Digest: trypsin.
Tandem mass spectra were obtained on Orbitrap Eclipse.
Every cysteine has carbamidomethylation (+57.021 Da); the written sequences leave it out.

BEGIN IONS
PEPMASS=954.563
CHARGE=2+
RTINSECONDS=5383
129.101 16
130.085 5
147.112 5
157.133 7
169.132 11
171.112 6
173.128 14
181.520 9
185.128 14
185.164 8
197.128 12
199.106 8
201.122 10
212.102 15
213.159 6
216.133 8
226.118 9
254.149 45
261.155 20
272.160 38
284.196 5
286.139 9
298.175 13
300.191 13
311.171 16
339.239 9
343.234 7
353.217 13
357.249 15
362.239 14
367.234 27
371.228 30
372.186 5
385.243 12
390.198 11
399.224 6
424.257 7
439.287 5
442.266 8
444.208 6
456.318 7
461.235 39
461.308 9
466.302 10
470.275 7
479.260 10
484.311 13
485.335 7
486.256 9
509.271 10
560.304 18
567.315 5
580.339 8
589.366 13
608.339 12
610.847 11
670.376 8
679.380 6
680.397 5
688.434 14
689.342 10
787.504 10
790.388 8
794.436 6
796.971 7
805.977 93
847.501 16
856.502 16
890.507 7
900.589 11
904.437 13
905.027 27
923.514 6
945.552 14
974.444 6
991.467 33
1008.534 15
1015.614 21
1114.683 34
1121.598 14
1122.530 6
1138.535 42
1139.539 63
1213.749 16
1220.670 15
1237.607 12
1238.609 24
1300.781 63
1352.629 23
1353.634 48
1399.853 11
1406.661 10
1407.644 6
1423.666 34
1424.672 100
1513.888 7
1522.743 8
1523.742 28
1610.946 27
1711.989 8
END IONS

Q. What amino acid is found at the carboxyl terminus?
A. Lysine, i.e. K.

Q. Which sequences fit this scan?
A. VPTPNVSVVDLVVQVSKK
Match probability: 99%

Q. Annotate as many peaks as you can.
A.
- 129.10: y_1-18
- 130.09: y_1-17
- 147.11: y_1
- 169.13: a_2
- 197.13: b_2
- 298.18: b_3
- 311.17: internal-PNV
- 362.24: y_3
- 461.31: y_4
- 509.27: b_5
- 589.37: y_5
- 608.34: b_6
- 688.43: y_6
- 787.50: y_7
- 794.44: b_8
- 796.97: y_15-18^2
- 805.98: y_15^2
- 847.50: y_16-18^2
- 856.50: y_16^2
- 900.59: y_8
- 905.03: y_17^2
- 945.55: precursor-18^2
- 1008.53: b_10
- 1015.61: y_9
- 1114.68: y_10
- 1213.75: y_11
- 1300.78: y_12
- 1399.85: y_13
- 1513.89: y_14
- 1610.95: y_15
- 1711.99: y_16
Probably mixed in: IASLVADVFSNTEVAENK/2 at m/z 953.99, with b_2 185.13, y_2 261.16, b_3 272.16, b_4 385.24, y_3 390.20, y_4 461.24, b_5 484.31, y_5 560.30, b_7 670.38, y_6 689.34, y_7 790.39, y_8 904.44, y_9 991.47, y_10 1138.54, y_11 1237.61, y_12 1352.63, y_13 1423.67, y_14 1522.74